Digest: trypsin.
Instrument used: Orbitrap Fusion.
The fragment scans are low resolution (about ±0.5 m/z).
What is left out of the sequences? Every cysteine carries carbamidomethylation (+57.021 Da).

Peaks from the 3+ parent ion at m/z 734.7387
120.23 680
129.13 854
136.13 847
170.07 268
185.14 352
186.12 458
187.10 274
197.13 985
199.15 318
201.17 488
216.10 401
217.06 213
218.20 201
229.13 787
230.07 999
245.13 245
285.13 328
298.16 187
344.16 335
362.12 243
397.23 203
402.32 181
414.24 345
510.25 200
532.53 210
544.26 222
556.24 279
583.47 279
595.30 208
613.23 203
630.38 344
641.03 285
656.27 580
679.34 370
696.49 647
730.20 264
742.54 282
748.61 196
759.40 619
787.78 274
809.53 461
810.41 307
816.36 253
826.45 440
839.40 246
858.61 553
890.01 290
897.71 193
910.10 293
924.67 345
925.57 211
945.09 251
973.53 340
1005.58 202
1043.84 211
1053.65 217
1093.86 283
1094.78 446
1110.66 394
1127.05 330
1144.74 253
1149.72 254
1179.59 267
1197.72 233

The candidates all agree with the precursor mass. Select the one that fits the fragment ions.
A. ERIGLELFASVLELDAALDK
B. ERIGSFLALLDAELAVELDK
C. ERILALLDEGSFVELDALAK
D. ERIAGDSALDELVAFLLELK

Answer: C

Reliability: firm, 99%
Identified fragments: 129.13 y1-H2O | 120.23 immonium F | 696.49 b6 | 759.40 y7 | 858.61 y8 | 809.53 b7 | 1110.66 b10 | 924.67 b8 | 630.38 y6 | 810.41 b7 M+1 | 556.24 b10++ | 583.47 b5 | 1149.72 y11 | 1197.72 b11 | 1053.65 b9 | 925.57 b8 M+1 | 1005.58 y9 | 218.20 y2 | 402.32 y4